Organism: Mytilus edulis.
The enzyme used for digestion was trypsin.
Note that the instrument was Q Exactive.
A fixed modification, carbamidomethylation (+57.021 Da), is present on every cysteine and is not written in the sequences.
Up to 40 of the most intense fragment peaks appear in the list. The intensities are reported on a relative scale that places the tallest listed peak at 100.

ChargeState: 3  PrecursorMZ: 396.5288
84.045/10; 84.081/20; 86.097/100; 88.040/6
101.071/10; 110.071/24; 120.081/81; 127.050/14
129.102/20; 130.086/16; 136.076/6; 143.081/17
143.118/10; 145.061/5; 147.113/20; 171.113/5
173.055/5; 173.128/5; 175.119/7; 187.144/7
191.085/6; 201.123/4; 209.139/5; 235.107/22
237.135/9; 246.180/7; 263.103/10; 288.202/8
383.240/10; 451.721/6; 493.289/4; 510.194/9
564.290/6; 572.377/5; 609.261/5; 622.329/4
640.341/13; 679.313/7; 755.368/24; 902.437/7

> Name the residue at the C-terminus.
Lysine, symbol K.

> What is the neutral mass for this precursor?
Evaluating 3 × (m/z − 1.00728) gives 1186.565 Da.

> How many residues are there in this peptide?
It has 10 residues.

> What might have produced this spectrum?
1) LGDFDEQHVK: very high

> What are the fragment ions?
84.045 is immonium E-18; 84.081 is immonium K-17; 86.097 is immonium L/I; 88.040 is immonium D; 101.071 is immonium Q; 110.071 is immonium H; 120.081 is immonium F; 129.102 is y1-18; 130.086 is y1-17; 143.118 is a2; 145.061 is int GD-28; 147.113 is y1; 171.113 is b2; 173.055 is int GD; 209.139 is int HV-28; 235.107 is int DF-28; 237.135 is int HV; 246.180 is y2; 263.103 is int DF; 383.240 is y3; 451.721 is y7^2; 493.289 is y4-18; 510.194 is int DEQH; 622.329 is y5-18; 640.341 is y5; 755.368 is y6; 902.437 is y7

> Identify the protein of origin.
SHSP domain-containing protein (MEDL_17835, A0A8S3R8T7), residues 48 to 57.

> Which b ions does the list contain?
b2.

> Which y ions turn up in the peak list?
y1, y2, y3, y5, y6 and y7.

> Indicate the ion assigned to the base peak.
For m/z 86.097, the assignment is immonium L/I: the immonium ion of leucine or isoleucine.